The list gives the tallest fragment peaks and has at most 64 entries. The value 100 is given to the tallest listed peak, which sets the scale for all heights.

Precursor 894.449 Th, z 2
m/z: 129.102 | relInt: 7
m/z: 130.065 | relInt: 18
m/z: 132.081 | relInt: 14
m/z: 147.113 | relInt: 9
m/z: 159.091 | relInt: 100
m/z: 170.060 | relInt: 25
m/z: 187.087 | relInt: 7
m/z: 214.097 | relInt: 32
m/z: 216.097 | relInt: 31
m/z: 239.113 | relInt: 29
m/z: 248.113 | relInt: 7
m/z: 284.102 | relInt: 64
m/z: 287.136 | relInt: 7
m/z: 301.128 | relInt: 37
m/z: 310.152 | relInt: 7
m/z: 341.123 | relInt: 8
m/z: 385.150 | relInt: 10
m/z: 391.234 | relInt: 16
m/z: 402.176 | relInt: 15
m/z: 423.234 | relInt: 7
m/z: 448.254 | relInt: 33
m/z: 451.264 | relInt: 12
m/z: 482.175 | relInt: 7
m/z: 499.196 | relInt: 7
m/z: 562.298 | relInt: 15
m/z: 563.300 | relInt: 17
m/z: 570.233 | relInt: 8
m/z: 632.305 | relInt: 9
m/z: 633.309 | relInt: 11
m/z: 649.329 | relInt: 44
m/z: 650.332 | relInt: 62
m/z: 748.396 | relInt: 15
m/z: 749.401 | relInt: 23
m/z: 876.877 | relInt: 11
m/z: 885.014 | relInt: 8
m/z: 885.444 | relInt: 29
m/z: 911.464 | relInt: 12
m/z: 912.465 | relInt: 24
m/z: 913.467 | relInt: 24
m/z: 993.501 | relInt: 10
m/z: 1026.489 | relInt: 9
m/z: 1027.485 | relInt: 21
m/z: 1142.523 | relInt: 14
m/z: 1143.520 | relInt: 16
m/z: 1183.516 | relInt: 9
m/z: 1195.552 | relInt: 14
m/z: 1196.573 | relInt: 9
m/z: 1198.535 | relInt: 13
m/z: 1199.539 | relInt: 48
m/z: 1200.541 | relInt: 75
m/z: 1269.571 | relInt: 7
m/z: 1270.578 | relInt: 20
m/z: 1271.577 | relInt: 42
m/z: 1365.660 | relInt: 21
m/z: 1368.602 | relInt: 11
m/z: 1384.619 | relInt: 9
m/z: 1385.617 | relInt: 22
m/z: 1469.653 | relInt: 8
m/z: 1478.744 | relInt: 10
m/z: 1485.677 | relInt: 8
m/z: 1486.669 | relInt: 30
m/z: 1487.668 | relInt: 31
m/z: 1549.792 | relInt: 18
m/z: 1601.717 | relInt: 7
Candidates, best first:
#1 HTALGLSDNEAIDIYR (prob. 90%)
Mods: none
Molecular formula: C77H122N22O27
Intensity explained: 12%
Bond coverage: 6 of 15
Protein: 2-oxoisovalerate dehydrogenase subunit alpha (BATR1942_10330, A0ABM5LYH4)
Peaks accounted for: 451.264 y(3), 993.501 y(8), 1195.552 y(10), 1365.660 y(12), 1478.744 y(13), 1549.792 y(14), 239.113 b(2), 310.152 b(3), 423.234 b(4), 885.444 prec-H2O^2
Further peaks fit a co-eluting peptide: WNTNAGDDYVSNGPFK (2+), giving 147.113 y(1), 301.128 b(2), 391.234 y(3), 402.176 b(3), 448.254 y(4), 562.298 y(5), 649.329 y(6), 748.396 y(7), 911.464 y(8), 1026.489 y(9), 1198.535 y(11), 1269.571 y(12)

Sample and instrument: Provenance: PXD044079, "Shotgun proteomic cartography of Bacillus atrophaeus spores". This one is from Bacillus atrophaeus ATCC 9372. Recorded for this sample: strain: ATCC 9372; material: spores; extract: SDS-PAGE single band, trypsin digest. Cleavage enzyme: trypsin. The instrument used was Q Exactive HF.